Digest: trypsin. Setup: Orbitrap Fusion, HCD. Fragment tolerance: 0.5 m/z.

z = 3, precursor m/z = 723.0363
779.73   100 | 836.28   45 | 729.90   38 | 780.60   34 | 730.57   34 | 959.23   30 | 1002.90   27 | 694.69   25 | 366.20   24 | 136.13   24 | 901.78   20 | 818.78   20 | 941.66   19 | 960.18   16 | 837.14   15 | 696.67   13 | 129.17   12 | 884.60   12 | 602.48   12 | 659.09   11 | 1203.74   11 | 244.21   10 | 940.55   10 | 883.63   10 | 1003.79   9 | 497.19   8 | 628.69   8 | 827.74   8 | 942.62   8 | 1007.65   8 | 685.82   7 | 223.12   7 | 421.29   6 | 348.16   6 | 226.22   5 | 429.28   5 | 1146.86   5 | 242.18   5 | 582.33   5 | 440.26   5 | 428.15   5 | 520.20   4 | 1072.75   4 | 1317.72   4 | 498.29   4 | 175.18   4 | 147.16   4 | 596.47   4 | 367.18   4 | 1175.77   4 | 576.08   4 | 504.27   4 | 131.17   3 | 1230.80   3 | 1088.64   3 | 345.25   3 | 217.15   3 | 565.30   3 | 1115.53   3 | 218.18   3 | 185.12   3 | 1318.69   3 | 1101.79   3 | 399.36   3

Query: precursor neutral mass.
First m/z − 1.00728, then × 3: 2166.087 Da.

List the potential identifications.
1. YSDMIVAAIQAEKNRAGSSR [almost certain]

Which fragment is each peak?
m/z 136.13: imm(Y)
m/z 223.12: a2
m/z 244.21: y2-H2O
m/z 348.16: b3-H2O
m/z 366.20: b3
m/z 367.18: b3 iso1
m/z 497.19: b4
m/z 520.20: y15^3
m/z 602.48: y11^2
m/z 659.09: y12^2
m/z 694.69: y13^2
m/z 729.90: y14^2
m/z 779.73: y15^2
m/z 836.28: y16^2
m/z 901.78: y17^2
m/z 959.23: y18^2
m/z 1002.90: y19^2
m/z 1203.74: y11

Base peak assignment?
The signal at m/z 779.73 corresponds to y15^2, namely the last 15 residues (VAAIQAEKNRAGSSR), charge 2+.